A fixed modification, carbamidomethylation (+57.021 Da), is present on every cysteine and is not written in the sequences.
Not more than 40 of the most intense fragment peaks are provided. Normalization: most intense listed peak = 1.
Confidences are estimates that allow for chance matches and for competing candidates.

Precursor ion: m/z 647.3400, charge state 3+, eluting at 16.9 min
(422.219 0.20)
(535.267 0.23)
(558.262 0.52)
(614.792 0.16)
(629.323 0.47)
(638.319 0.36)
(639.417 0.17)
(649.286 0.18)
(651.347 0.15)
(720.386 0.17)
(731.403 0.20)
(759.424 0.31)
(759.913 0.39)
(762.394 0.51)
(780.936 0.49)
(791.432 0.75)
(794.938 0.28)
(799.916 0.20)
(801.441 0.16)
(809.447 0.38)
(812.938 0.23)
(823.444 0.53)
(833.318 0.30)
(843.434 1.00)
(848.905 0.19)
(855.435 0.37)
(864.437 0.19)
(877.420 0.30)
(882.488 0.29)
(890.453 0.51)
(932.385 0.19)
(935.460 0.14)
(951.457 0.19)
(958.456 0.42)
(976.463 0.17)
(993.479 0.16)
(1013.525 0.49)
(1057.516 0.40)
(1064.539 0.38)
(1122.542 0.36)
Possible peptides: {"LLQEQASIVDPEKGQER": "90%"}
Mods: none; Formula: C82H138N24O30; Precursor error: -1.5 ppm; Share of listed intensity explained: 20%; Backbone bonds with an ion: 4 of 16; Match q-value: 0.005; Protein match: Uncharacterized protein (PPAR00522_LOCUS9188, A0A7S0UYV7); Observed mass: 1938.998 Da; Order taken from the database: L1-A6, S7-I8, P11-R17
Annotated peaks: {"y(7)^2": 422.22, "y(11)^2": 629.32, "y(7)": 843.43, "y(15)-17^2": 848.91, "y(8)": 958.46, "y(9)": 1057.52}

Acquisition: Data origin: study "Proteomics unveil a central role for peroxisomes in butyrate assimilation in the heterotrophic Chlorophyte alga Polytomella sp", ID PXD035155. Sampled organism(s): Polytomella sp. SAG 198.80. Recorded for this sample: strain: SAG 198.80; material: cells; medium: HAP medium with acetate (1 gC/L); time: exponential growth phase. Cleavage enzyme: trypsin. MS used: Q Exactive HF.